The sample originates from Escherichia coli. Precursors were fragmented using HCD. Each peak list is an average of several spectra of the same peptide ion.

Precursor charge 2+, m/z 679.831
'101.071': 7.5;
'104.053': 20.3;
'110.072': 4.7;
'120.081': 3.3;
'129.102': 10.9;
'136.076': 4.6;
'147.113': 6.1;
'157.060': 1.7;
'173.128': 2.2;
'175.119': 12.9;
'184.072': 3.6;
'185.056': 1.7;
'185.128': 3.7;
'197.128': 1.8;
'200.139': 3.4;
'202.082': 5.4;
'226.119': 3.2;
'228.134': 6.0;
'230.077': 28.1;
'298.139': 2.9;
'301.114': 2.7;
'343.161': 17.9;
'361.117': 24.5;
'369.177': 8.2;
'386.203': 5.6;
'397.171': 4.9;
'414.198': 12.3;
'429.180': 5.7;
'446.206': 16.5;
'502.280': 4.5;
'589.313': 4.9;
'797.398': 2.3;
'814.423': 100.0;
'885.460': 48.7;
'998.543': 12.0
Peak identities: 175.119 -> y1 | 502.280 -> y4 | 589.313 -> y5 | 814.423 -> y7 | 885.460 -> y8 | 998.543 -> y9 | 361.117 -> b3 | 797.398 -> y7-NH3 | 185.128 -> int(IA) | 197.128 -> int(PV) | 200.139 -> int(NI-CO) | 202.082 -> int(N(deam)N-CO) | 226.119 -> int(PQ) | 228.134 -> int(NI) | 230.077 -> int(N(deam)N) | 343.161 -> int(N(deam)NI) | 414.198 -> int(N(deam)NIA) | 101.071 -> imm Q | 104.053 -> imm M
ID: MN(deam)NIAPQSPVMR (prob. 0.75) or MNN(deam)IAPQSPVMR (prob. 0.25)
Positional isomers that this scan does not fully resolve.
Protein: Uncharacterized N-acetyltransferase YjgM (yjgM, P39337)
Residues: 1-12
Species: Escherichia coli